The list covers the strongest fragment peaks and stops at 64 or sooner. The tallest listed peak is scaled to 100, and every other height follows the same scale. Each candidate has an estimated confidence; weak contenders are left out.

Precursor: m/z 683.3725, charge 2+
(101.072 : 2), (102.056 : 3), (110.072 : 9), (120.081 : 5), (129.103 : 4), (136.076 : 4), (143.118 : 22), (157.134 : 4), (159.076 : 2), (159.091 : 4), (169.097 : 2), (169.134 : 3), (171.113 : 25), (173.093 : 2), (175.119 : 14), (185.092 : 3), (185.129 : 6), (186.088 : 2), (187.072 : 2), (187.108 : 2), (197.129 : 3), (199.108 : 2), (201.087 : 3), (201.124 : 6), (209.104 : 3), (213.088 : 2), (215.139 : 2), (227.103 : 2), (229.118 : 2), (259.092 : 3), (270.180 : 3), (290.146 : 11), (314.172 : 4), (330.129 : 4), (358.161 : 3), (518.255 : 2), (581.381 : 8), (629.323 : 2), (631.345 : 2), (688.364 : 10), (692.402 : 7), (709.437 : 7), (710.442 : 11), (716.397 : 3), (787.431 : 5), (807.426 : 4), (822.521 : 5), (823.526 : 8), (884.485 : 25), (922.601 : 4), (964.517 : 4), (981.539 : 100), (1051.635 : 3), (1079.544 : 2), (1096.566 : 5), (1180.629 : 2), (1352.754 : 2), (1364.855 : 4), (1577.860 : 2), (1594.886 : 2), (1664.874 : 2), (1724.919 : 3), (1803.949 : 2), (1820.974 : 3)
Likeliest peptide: AVVDPPVGLLDDR, probability 0.99
Modified residues: none
Precursor error: +0.3 ppm
Explained intensity: 62%
Bond coverage: 10 of 12
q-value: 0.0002
Source protein: Ribosome maturation factor RimM (rimM, A0ABY3Z2J2)
Protein positions: 158-170
Organism: Streptomyces rimosus
Interpreted peaks: a2 at 143.118, int PV-CO at 169.134, b2 at 171.113, y1 at 175.119, int DP-CO at 185.092, int PV at 197.129, int LD-CO at 201.124, int DP at 213.088, int LD at 229.118, b3 at 270.180, y2 at 290.146, int VVD at 314.172, y4 at 518.255, y5 at 631.345, y6 at 688.364, y7 at 787.431, y8 at 884.485, y9-NH3 at 964.517, y9 at 981.539, y10-NH3 at 1079.544, y10 at 1096.566

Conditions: The sample analysed here came from Streptomyces rimosus subsp. rimosus. Conditions of this sample: material: cells. The peptides result from digestion with trypsin. The measurements were made on Q Exactive HF. Note that fragments of known charge are reported as if singly charged.